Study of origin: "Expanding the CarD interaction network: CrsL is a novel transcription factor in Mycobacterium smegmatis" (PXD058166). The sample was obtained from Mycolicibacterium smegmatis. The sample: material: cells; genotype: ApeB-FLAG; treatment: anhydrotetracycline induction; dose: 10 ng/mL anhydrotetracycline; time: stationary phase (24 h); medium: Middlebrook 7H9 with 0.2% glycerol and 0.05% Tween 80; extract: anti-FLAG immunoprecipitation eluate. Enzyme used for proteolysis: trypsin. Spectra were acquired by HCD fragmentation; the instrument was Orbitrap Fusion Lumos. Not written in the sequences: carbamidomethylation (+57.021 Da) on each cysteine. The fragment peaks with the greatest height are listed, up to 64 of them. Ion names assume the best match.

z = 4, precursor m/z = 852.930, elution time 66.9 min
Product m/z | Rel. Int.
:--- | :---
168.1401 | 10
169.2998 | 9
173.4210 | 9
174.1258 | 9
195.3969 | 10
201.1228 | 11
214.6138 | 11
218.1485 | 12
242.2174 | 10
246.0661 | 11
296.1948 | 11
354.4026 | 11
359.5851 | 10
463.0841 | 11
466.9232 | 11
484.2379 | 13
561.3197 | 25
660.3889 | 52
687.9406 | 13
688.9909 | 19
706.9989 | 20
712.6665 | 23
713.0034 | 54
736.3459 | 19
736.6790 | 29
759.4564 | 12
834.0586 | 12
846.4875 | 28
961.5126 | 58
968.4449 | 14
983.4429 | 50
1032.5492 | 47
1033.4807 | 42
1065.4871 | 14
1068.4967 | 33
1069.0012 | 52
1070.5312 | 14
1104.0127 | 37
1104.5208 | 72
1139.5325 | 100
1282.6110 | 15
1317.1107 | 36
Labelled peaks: 218.1485 is y2 +AK, 561.3197 is y5 +TIE, 660.3889 is y6 +V, 759.4564 is y7 +V, 846.4875 is y8 +S, 961.5126 is y9 +D, 1032.5492 is y10 +A, 201.1228 is b2 +VT, 1065.4871 is b10, 983.4429 is b18++, 688.9909 is b19+++ +V, 1068.4967 is b20++ +A, 712.6665 is b20+++, 1104.0127 is b21++ +A, 736.3459 is b21+++, 1139.5325 is b22++ +A, 296.1948 is b3-H2O, 1317.1107 is b26-NH3++, 713.0034 is b20+++ M+1, 736.6790 is b21+++ M+1, 1069.0012 is b20++ M+1, 1104.5208 is b21++ M+1
Peptide: VTLETGDHPDPDAGRFEQVAAAVADSVVTIEAK
Assignment confidence: strong
Alternative assignments: none
Formula: C147H234N40O53; Calculated monoisotopic mass: 3407.6845 Da; Cleavages seen: 14 of 32; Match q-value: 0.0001; Species: Mycolicibacterium smegmatis; Neutral mass: 3407.691 Da; Order not shown by the fragments: V1-T2, L3-D10, P11-Q18, T29-E31, A32-K33